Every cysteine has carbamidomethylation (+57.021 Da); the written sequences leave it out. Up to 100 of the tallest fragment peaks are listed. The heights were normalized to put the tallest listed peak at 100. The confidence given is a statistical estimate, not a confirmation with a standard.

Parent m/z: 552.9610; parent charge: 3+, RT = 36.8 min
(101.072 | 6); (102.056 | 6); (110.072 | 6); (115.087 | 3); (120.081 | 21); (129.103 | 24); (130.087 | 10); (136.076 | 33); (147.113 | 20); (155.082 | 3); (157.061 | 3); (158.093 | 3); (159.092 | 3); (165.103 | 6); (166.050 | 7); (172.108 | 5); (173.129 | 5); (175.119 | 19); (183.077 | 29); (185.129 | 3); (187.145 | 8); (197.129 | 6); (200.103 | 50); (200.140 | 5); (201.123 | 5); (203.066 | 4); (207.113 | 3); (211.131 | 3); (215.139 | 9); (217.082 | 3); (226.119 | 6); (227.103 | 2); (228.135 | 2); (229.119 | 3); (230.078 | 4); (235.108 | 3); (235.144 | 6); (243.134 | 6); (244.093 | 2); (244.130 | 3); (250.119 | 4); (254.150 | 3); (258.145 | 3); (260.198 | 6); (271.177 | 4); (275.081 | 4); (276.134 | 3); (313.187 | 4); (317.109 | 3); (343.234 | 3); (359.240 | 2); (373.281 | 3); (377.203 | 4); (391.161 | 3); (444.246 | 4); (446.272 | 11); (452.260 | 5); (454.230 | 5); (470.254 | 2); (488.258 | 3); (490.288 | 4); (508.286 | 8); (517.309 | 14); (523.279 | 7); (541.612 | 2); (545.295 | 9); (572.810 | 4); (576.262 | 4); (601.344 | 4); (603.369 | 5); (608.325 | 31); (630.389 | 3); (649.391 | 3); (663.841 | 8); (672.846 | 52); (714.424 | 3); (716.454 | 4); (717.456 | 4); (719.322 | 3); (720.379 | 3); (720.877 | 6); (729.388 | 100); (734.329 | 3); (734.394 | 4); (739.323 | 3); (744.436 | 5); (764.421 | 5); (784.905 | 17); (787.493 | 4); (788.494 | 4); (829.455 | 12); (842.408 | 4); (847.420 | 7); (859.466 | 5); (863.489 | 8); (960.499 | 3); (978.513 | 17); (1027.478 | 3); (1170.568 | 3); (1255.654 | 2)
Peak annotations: 101.072 is Q immonium, 102.056 is E immonium, 158.093 is y(1)-NH3, 172.108 is a(2), 175.119 is y(1), 183.077 is b(2)-NH3, 185.129 is int LA, 200.103 is b(2), 200.140 is int NL-CO, 215.139 is int LE-CO, 228.135 is int NL, 230.078 is int DN, 243.134 is int LE, 271.177 is y(2)-NH3, 313.187 is b(3), 359.240 is y(3), 446.272 is y(4), 508.286 is y(9)++, 517.309 is y(5), 572.810 is y(10)++, 608.325 is y(11)++, 630.389 is y(6), 663.841 is y(12)-H2O++, 672.846 is y(12)++, 720.379 is y(13)-H2O++, 720.877 is y(13)-NH3++, 729.388 is y(13)++, 744.436 is y(7), 784.905 is y(14)-NH3++, 859.466 is y(8), 1027.478 is b(9)
Sequence: AQLEAERDNLASALR
Certainty: 99%
Elemental formula: C68H117N23O25
Precursor mass error: +1.3 ppm
Matched intensity: 52%
Cleavages seen: 12 of 14
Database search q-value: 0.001
Neutral mass: 1655.861 Da
Residues the ladder does not order: A1-Q2, A13-L14

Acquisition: Enzymatic digestion was performed using trypsin. Instrument = Q Exactive HF.